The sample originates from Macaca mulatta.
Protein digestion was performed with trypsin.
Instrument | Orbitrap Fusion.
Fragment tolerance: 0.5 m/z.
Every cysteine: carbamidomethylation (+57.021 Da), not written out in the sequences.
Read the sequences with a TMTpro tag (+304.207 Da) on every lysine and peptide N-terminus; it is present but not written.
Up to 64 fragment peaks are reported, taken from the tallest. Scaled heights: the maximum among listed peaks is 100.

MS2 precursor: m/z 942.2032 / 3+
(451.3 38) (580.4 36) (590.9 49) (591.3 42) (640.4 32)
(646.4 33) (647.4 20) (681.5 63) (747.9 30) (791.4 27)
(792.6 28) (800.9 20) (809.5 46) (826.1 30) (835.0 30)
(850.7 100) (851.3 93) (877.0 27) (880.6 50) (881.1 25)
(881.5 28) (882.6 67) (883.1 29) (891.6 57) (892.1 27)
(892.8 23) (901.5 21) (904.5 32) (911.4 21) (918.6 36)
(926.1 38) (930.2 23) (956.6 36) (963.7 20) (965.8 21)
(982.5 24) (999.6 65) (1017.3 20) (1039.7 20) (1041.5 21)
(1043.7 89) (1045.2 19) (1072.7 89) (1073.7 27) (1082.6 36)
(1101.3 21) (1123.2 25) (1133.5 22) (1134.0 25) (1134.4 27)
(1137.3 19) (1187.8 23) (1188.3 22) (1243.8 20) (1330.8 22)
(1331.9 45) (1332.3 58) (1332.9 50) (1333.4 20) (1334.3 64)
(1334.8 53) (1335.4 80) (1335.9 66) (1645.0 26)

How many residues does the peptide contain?
Residues: 17.

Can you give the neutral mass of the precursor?
With 1.00728 as the proton mass, (m/z − 1.00728) × 3 = 2823.588 Da.

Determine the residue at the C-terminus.
K, that is, lysine.

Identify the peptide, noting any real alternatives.
1) SIQKDVSQSSLSFQTEK	0.99

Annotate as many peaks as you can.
{"451.3": "y1", "580.4": "y2", "681.5": "y3", "809.5": "y4", "956.6": "y5", "1043.7": "y6", "1243.8": "y8", "1330.8": "y9", "1645.0": "y12", "880.6": "y13 2+", "590.9": "b5 2+", "640.4": "b6 2+", "747.9": "b8 2+", "835.0": "b10 2+", "891.6": "b11 2+", "1072.7": "b14 2+", "1123.2": "b15 2+", "1187.8": "b16 2+", "792.6": "y4-NH3", "826.1": "b10-H2O 2+", "882.6": "b11-H2O 2+", "926.1": "b12-H2O 2+", "999.6": "b13-H2O 2+", "791.4": "b9 2+ or y4-H2O"}

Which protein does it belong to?
Semenogelin-2 (SEMG2, Q95196), residues 608 to 624; the same sequence is also encoded elsewhere (other genes: 1).

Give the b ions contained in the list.
b5, b6, b8, b10, b11, b14, b15 and b16.

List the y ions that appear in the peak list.
y1, y2, y3, y4, y5, y6, y8, y9, y12 and y13.